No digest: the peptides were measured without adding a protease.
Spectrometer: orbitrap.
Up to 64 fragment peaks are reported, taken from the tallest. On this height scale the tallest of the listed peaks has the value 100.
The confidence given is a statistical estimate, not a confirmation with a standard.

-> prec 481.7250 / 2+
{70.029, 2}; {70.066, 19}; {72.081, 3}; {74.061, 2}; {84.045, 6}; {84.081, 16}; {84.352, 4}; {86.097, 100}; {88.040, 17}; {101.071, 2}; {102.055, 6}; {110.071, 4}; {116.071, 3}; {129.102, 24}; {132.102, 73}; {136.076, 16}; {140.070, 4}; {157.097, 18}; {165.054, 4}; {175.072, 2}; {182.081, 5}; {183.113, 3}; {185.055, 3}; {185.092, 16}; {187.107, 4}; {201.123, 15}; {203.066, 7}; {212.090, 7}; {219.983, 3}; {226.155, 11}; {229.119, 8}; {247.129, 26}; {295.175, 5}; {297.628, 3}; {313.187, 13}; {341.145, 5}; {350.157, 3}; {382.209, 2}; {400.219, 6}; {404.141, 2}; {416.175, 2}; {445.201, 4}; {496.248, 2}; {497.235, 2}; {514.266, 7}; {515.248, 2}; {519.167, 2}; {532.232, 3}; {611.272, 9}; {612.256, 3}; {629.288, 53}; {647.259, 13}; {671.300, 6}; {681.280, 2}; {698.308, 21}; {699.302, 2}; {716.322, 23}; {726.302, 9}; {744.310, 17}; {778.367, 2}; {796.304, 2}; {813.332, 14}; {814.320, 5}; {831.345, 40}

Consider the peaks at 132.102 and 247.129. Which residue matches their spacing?
The distance between the peaks is 115.027, which fits the residue mass of aspartate (D), 115.027.

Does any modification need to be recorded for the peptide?
Modifications to report: none.

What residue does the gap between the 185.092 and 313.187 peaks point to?
For a gap of 128.095, the match is lysine (K), with residue mass 128.095.

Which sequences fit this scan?
* SPKSNDSDL, 0.99

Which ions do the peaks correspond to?
86.097 (imm L/I), 132.102 (y_1), 629.288 (b_6), 831.345 (b_8), 247.129 (y_2), 716.322 (b_7), 698.308 (b_7-18), 70.066 (imm P), 157.097 (a_2), 88.040 (imm D), 185.092 (b_2), 84.081 (imm K-17), 813.332 (b_8-18), 313.187 (b_3), 226.155 (int PK), 611.272 (b_6-18), 229.119 (y_2-18), 203.066 (int DS), 514.266 (b_5), 400.219 (b_4), 295.175 (b_3-18), 814.320 (b_8-17), 445.201 (int KSND), 185.055 (int DS-18), 612.256 (b_6-17), 416.175 (b_8^2), 382.209 (b_4-18), 404.141 (int SNDS), 496.248 (b_5-18), 175.072 (int DS-28), 497.235 (b_5-17)

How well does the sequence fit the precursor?
Referenced to the computed m/z of 481.7249, the error is +0.2 ppm.

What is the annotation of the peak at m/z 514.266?
Identity of m/z 514.266: b_5 - the first 5 residues (SPKSN), charge 1+.